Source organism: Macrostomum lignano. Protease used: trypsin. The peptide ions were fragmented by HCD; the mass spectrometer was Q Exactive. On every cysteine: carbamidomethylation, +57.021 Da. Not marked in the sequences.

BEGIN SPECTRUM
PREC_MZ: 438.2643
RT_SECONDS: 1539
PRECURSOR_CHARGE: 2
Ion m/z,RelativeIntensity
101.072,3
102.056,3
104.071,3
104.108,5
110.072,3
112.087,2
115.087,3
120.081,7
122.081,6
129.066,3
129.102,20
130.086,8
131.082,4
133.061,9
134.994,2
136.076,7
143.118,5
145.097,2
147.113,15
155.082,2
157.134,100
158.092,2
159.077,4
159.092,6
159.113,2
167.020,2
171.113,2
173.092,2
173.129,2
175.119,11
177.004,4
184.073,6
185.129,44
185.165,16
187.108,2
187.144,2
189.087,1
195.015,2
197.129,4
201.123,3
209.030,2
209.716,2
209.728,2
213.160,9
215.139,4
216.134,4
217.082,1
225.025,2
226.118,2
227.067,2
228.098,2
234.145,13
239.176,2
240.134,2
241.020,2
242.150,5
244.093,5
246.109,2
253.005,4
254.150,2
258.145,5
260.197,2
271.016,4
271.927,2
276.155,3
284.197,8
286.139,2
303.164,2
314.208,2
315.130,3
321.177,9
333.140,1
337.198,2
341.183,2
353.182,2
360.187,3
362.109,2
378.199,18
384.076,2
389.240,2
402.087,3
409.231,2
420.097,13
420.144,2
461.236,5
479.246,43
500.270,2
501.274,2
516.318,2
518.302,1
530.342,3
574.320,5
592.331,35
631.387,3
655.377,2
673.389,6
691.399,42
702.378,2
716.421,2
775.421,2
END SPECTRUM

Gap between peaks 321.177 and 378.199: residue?
The distance between the peaks is 57.022, which fits the residue mass of glycine (G), 57.021.

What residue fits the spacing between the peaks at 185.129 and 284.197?
Observed difference: 99.068. Matching residue: valine (V). Residue mass: 99.068.

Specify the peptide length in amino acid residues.
9 residues.

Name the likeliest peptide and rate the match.
AIVLTGSSK - near certain, 99%

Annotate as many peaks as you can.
{"a2": 157.134, "b2": 185.129, "y5": 479.246, "y7": 691.399, "y6": 592.331, "y1-H2O": 129.102, "y4": 378.199, "IV-CO internal": 185.165, "y1": 147.113, "y2": 234.145, "IV internal": 213.160, "y3": 321.177, "y1-NH3": 130.086, "b3": 284.197, "y7-H2O": 673.389, "y5-H2O": 461.236, "y6-H2O": 574.320, "TG-CO internal": 131.082, "LT internal": 215.139, "LT-H2O internal": 197.129, "y2-H2O": 216.134, "TG internal": 159.077, "y4-H2O": 360.187, "LT-CO internal": 187.144, "y7-H2O^2": 337.198, "TGS internal": 246.109, "TGS-H2O internal": 228.098, "VLT internal": 314.208, "y3-H2O": 303.164, "TGSS internal": 333.140}

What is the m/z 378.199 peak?
The peak at m/z 378.199 is the ion y4, which here means the last 4 residues (GSSK), charge 1+.

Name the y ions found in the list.
y1, y2, y3, y4, y5, y6 and y7.

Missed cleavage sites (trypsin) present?
It has none.

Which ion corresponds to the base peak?
That peak, m/z 157.134, is a2: the first 2 residues (AI), charge 1+, minus CO.